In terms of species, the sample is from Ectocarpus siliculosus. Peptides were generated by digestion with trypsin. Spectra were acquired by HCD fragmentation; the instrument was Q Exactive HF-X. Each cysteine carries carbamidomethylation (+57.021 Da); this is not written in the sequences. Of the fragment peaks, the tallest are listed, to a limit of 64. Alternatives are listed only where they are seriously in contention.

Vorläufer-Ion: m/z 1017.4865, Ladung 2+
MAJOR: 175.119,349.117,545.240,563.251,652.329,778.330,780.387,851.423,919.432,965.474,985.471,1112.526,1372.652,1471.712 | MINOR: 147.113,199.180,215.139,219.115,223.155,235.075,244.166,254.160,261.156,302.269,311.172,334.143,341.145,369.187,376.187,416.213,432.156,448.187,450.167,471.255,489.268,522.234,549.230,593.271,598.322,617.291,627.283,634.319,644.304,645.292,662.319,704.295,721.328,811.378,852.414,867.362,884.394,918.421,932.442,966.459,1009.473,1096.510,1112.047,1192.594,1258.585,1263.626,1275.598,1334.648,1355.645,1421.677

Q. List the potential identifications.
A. LTNSM(+15.99)VPYFNAGAYLDNK, secure

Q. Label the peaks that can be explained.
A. 147.11 y1, 261.16 y2, 376.19 y3, 489.27 y4, 652.33 y5, 780.39 y7, 851.42 y8, 965.47 y9, 1112.53 y10, 1275.60 y11, 1372.65 y12, 1471.71 y13, 215.14 b2, 416.21 b4, 563.25 b5, 662.32 b6, 471.26 y4-18, 634.32 y5-18, 1258.59 y11-17, 311.17 b3-18, 545.24 b5-18, 598.32 b6-64, 644.30 b6-18, 645.29 b6-17, 235.08 int(SM(+15.99)), 334.14 int(SM(+15.99)V), 349.12 int(NSM(+15.99)), 448.19 int(NSM(+15.99)V), 450.17 int(TNSM(+15.99)), 522.23 int(PYFN), 593.27 int(PYFNA)

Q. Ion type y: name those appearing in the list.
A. y1, y2, y3, y4, y5, y7, y8, y9, y10, y11, y12 and y13.

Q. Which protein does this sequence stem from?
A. H/ACA ribonucleoprotein complex subunit (Esi_0112_0078, D8LD14), residues 60 to 77.

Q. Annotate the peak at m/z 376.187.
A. The ion y3 accounts for m/z 376.187: the last 3 residues (DNK), charge 1+.